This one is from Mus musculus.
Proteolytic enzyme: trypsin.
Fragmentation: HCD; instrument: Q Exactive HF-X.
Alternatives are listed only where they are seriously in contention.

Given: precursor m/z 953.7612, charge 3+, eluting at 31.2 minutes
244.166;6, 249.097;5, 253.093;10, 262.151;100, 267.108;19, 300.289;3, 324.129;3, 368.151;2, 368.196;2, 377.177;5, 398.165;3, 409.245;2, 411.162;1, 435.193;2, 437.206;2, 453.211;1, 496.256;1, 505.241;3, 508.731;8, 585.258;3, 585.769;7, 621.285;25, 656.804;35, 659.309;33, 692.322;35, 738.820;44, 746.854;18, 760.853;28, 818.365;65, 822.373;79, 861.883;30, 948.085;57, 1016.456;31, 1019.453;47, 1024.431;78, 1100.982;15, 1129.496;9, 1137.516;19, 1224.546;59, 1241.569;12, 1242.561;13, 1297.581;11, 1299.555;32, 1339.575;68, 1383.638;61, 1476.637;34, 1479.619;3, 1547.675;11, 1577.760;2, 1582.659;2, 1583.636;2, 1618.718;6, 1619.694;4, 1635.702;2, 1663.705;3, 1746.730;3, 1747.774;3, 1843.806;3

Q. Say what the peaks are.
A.
249.10	b(2)-H2O
253.09	internal HD
262.15	y(2)
267.11	b(2)
324.13	internal AHD
377.18	y(3)
398.17	internal GPQD
411.16	internal AHDS
453.21	internal HDSI
505.24	y(4)
508.73	b(9)++
585.26	y(5)-NH3
585.77	b(11)++
621.29	b(12)++
656.80	b(13)++
659.31	y(6)
692.32	b(14)++
738.82	y(13)++
760.85	b(15)++
818.37	b(16)++
822.37	y(7)
861.88	b(17)++
948.09	precursor-NH3+++
1016.46	b(9)
1019.45	b(20)++
1024.43	y(9)
1100.98	b(21)++
1129.50	b(22)++
1137.52	y(10)
1224.55	y(11)
1241.57	b(12)
1299.56	b(25)++
1339.58	y(12)
1383.64	b(14)
1476.64	y(13)
1547.68	y(14)
1618.72	y(15)
1843.81	y(18)

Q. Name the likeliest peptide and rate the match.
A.
1) HETYRGNASPGAAAHDSISDYGPQDSR, 99%